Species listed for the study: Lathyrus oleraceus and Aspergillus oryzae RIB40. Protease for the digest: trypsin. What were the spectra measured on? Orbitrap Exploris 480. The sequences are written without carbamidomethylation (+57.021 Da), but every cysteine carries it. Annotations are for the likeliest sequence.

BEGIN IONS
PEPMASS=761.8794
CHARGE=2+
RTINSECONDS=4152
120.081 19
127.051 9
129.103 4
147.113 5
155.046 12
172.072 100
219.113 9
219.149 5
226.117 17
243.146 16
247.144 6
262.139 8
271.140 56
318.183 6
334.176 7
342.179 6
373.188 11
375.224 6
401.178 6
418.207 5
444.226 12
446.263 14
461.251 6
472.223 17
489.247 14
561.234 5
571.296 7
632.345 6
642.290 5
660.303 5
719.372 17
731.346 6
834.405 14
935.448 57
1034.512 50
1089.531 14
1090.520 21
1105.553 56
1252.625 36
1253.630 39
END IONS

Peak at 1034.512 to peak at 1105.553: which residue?
The match is alanine (A): gap 71.041, residue mass 71.037.

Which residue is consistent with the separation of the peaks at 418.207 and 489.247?
They sit 71.040 apart, and that matches alanine (A) (residue mass 71.037).

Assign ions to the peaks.
147.113 is y1, 262.139 is y2, 375.224 is y3, 446.263 is y4, 632.345 is y5, 719.372 is y6, 834.405 is y7, 935.448 is y8, 1034.512 is y9, 1105.553 is y10, 1252.625 is y11, 172.072 is b2, 271.140 is b3, 418.207 is b4, 489.247 is b5, 129.103 is y1-H2O, 155.046 is b2-NH3, 401.178 is b4-NH3, 472.223 is b5-NH3, 243.146 is a3, 461.251 is a5, 219.113 is int(FA), 219.149 is int(VF-CO), 247.144 is int(VF), 318.183 is int(VFA), 120.081 is immonium F, 1253.630 is y11 13C

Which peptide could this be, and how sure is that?
GNVFAVTDSWALDK
Estimated confidence: 0.99
Could also be: n/a

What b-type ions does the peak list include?
b2, b3, b4 and b5.

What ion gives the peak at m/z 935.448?
The signal at m/z 935.448 corresponds to y8, namely the last 8 residues (TDSWALDK), charge 1+.